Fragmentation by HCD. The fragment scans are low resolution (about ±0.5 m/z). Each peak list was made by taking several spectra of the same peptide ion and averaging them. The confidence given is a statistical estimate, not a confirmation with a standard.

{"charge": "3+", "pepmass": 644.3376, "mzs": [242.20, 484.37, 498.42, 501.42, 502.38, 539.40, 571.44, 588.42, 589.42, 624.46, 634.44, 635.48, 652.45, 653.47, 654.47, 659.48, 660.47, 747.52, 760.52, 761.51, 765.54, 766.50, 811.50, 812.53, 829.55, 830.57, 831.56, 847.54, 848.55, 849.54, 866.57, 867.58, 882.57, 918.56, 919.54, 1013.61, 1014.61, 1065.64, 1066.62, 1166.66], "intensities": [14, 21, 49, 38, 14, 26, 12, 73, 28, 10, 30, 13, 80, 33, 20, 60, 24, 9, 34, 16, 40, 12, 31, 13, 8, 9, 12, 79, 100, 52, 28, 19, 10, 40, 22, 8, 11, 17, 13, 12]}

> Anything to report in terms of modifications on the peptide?
No, none to report.

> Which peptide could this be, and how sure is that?
  HGATATLITFASTASPTQR, probability 99%

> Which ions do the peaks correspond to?
484.37 -> y(4)-NH3; 498.42 -> b(10)-H2O²⁺; 501.42 -> y(4); 502.38 -> y(4) isotope; 539.40 -> b(6); 571.44 -> y(5)-NH3; 588.42 -> y(5); 589.42 -> y(5) isotope; 624.46 -> a(7); 634.44 -> b(7)-H2O; 635.48 -> b(7)-H2O isotope; 652.45 -> b(7); 653.47 -> b(7) isotope; 659.48 -> y(6); 660.47 -> y(6) isotope; 747.52 -> y(14)²⁺ or b(8)-H2O; 760.52 -> y(7); 761.51 -> y(7) isotope; 765.54 -> b(8); 766.50 -> b(8) isotope; 829.55 -> y(8)-H2O; 830.57 -> y(8)-NH3; 847.54 -> y(8); 848.55 -> b(9)-H2O; 849.54 -> b(9)-H2O isotope; 866.57 -> b(9); 867.58 -> b(9) isotope; 918.56 -> y(9); 919.54 -> y(9) isotope; 1013.61 -> b(10); 1065.64 -> y(10); 1066.62 -> y(10) isotope; 1166.66 -> y(11)

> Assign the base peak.
The annotation at m/z 848.55 is b(9)-H2O, which stands for the first 9 residues (HGATATLIT), charge 1+ after loss of water.

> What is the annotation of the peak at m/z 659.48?
At m/z 659.48: y(6), corresponding to the last 6 residues (ASPTQR), charge 1+.

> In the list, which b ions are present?
b6, b7, b8, b9 and b10.